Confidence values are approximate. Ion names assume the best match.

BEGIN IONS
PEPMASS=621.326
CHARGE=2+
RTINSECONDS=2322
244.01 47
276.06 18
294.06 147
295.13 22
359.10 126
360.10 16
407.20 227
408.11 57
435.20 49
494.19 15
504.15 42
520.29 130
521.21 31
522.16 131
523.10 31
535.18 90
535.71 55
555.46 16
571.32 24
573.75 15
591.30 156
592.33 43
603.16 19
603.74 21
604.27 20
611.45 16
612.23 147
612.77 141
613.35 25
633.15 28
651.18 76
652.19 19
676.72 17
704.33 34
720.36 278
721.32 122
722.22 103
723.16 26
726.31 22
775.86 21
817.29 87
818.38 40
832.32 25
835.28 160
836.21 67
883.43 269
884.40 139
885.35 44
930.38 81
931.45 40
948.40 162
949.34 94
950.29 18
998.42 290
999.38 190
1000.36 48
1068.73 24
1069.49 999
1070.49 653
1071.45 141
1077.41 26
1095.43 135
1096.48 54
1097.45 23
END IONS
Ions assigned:
ion	m/z
b3	244.01
y2-18	276.06
y2	294.06
b4	359.10
b4 13C	360.10
y3	407.20
y3 13C	408.11
b5-18	504.15
y4	520.29
y4 13C	521.21
b5	522.16
b5 13C	523.10
y9(2+)	535.18
y5	591.30
y5 13C	592.33
precursor-18(2+)	612.23
b6-18	633.15
b6	651.18
b6 13C	652.19
b7-18	704.33
y6	720.36
y6 13C	721.32
b8-18	817.29
b8-18 13C	818.38
b8	835.28
b8 13C	836.21
y7	883.43
y7 13C	884.40
b9-18	930.38
b9-18 13C	931.45
b9	948.40
b9 13C	949.34
y8	998.42
y8 13C	999.38
y9	1069.49
y9 13C	1070.49
b10-18	1077.41
b10	1095.43
b10 13C	1096.48
Proposed sequence: TAADYEALLFK
Reliability: very strong, 99%
Modifications: none
Elemental formula: C58H88N12O18
Order not shown by the fragments: T1-A2

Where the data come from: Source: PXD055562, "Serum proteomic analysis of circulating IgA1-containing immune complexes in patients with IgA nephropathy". The proteins were cleaved with trypsin. Instrument: LTQ Orbitrap Velos. Fragment masses are of low resolution, good to about 0.5 m/z.